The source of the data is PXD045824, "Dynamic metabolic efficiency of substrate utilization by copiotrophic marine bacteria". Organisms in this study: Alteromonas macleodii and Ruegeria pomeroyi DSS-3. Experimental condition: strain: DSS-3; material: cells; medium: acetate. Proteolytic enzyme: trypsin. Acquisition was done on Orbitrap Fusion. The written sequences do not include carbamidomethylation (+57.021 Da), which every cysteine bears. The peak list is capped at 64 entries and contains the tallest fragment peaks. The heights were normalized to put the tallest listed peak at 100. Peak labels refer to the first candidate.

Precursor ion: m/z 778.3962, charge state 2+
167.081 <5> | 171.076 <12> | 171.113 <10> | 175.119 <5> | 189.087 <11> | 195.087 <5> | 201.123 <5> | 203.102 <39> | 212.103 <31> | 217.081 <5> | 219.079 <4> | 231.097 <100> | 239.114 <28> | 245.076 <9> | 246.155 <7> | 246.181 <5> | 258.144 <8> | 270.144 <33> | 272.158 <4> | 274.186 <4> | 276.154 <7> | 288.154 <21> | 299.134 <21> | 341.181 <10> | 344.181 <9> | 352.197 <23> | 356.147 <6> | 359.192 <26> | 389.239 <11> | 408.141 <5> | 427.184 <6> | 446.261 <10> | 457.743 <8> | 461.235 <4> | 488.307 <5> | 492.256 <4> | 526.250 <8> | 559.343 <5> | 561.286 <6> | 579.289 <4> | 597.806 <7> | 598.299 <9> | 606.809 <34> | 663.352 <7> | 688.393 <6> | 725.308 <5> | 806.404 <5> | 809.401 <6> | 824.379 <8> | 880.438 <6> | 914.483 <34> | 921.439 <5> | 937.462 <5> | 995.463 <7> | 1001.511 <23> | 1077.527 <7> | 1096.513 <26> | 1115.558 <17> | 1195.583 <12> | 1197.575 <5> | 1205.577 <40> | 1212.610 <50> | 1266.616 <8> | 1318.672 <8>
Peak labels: 276.15 y2, 389.24 y3, 488.31 y4, 559.34 y5, 688.39 y6, 914.48 y8, 457.74 y8 2+, 1001.51 y9, 1115.56 y10, 1212.61 y11, 606.81 y11 2+, 663.35 y12 2+, 231.10 b2, 344.18 b3, 258.14 y2-H2O, 492.26 y9-H2O 2+, 1195.58 y11-NH3, 597.81 y11-H2O 2+, 598.30 y11-NH3 2+, 203.10 a2, 171.11 int AV, 212.10 int PN, 299.13 int PNS, 356.15 int PEE, 427.18 int PEEA, 526.25 int PEEAV
Match: TELPNSPEEAVLEK, almost certain, 99%
Modifications: none
Formula: C67H110N16O26
Calculated mass: 1554.7777 Da
Error: +0.1 ppm
Share of listed intensity explained: 55%
Bond coverage: 10 of 13
Source protein: NADPH-dependent 7-cyano-7-deazaguanine reductase (queF, Q5LM10)
Location: 17-30
Taxon: Ruegeria pomeroyi
Order taken from the database: T1-E2, P7-E8, E13-K14
Probably mixed in: STVAVTDATFDAEVK/2 at m/z 777.39, with 189.09 b2, 246.18 y2, 288.15 b3, 359.19 b4, 446.26 y4, 561.29 y5, 809.40 y7, 880.44 y8, 995.46 y9, 1096.51 y10, 1266.62 y12